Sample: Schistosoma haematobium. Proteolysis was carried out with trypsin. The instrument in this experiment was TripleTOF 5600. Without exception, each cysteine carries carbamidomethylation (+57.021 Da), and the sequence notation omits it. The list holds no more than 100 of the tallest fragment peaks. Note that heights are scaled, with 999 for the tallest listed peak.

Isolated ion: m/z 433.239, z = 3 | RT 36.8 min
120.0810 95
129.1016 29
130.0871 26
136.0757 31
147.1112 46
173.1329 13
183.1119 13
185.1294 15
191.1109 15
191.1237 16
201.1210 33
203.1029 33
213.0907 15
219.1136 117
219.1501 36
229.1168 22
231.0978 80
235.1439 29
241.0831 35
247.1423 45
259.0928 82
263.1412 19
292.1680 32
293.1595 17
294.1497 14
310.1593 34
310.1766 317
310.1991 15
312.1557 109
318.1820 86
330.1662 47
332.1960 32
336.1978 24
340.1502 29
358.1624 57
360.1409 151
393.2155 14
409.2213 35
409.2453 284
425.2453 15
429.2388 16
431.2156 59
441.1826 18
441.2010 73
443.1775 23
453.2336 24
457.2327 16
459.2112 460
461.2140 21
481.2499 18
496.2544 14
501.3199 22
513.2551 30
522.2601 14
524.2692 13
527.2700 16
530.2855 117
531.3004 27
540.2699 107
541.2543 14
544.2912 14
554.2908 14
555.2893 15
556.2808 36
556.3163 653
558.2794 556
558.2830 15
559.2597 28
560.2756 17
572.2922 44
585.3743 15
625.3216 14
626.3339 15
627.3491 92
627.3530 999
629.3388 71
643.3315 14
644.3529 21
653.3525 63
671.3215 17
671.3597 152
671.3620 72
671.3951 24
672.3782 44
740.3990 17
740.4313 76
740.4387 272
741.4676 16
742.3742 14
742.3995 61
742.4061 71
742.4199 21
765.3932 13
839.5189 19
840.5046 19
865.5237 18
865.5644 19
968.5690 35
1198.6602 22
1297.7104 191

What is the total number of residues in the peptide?
11 residues.

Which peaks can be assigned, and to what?
147.11 -> y1 +K, 310.18 -> y2 +Y, 409.25 -> y3 +V, 556.32 -> y4 +F, 627.35 -> y5 +A, 740.43 -> y6 +L, 839.52 -> y7 +V, 201.12 -> b2 +VT, 330.17 -> b3 +E, 459.21 -> b4 +E, 558.28 -> b5 +V, 671.36 -> b6 +L, 742.40 -> b7 +A, 129.10 -> y1-H2O, 130.09 -> y1-NH3, 292.17 -> y2-H2O, 183.11 -> b2-H2O, 312.16 -> b3-H2O, 441.20 -> b4-H2O, 540.27 -> b5-H2O, 653.35 -> b6-H2O, 431.22 -> a4, 530.29 -> a5, 1297.71 -> precursor, 185.13 -> LA internal, 203.10 -> TE-CO internal, 219.11 -> AF internal, 219.15 -> FV-CO internal, 229.12 -> EV internal, 231.10 -> TE internal, 235.14 -> VY-CO internal, 241.08 -> EE-H2O internal, 247.14 -> FV internal, 259.09 -> EE internal, 263.14 -> VY internal, 318.18 -> AFV internal, 332.20 -> LAF internal, 340.15 -> EEV-H2O internal, 358.16 -> EEV internal, 360.14 -> TEE internal, 120.08 -> imm(F), 136.08 -> imm(Y)

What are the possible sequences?
VTEEVLAFVYK (99%)

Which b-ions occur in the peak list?
b2, b3, b4, b5, b6 and b7.

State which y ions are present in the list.
y1, y2, y3, y4, y5, y6 and y7.

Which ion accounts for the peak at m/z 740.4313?
The ion y6 gives the peak at m/z 740.4313; it corresponds to the last 6 residues (LAFVYK), charge 1+.